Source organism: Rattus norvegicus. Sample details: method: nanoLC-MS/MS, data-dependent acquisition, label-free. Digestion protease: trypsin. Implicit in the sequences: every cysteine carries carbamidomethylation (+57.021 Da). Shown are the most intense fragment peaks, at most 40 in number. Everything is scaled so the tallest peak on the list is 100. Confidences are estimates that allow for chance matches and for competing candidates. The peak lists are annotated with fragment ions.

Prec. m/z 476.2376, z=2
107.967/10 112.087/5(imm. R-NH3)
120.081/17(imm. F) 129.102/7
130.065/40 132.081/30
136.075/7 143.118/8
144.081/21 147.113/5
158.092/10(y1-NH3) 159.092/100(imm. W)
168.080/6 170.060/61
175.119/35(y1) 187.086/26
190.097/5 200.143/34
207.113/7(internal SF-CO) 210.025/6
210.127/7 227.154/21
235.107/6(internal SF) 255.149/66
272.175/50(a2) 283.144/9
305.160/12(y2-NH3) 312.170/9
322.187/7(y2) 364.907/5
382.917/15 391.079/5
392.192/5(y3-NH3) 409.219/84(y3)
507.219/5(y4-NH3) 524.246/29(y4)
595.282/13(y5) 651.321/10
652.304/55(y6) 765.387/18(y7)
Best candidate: WLGAN[Deamidated]SFR, secure, 99%
PTMs: deamidation on N5 | Formula: C44H62N12O12 | Precursor mass error: -0.4 ppm | Explained intensity: 53% | Backbone bonds with an ion: 7 of 7 | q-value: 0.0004 | Protein match: Beta-glucuronidase (Gusb, P06760) | Location: 371-378 | Stretches of unproven order: none